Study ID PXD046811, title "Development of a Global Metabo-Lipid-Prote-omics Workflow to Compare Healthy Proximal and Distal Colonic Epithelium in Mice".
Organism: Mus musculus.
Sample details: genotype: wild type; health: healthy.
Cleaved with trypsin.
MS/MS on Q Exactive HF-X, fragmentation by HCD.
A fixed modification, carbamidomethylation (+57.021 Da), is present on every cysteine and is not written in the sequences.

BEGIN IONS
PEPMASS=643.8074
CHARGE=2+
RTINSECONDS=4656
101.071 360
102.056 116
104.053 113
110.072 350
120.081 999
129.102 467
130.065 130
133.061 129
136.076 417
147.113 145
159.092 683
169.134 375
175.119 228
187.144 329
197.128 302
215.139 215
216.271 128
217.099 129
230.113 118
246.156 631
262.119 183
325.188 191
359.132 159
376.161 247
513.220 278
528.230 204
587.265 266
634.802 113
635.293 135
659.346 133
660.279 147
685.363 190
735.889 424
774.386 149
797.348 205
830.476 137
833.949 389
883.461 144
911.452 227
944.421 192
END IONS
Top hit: LTQFHFHWGN (firm)
Modifications: none
Chemical formula: C62H79N17O14
Monoisotopic mass: 1285.5992 Da
Share of listed intensity explained: 57%
Bonds covered: 7 of 9
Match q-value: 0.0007
Precursor neutral mass: 1285.600 Da
Cleavage: one end was not made by the enzyme
Peak assignments: 120.081 = F immonium, 159.092 = W immonium, 101.071 = Q immonium, 110.072 = H immonium, 187.144 = a2, 197.128 = b2-18, 513.220 = y4, 587.265 = y9^2, 376.161 = y3, 911.452 = b7, 215.139 = b2, 797.348 = y6, 528.230 = y8-17^2, 944.421 = y7, 325.188 = b3-18, 359.132 = y3-17, 774.386 = b6, 883.461 = a7, 635.293 = prec-17^2, 133.061 = y1, 230.113 = internal-TQ, 634.802 = prec-18^2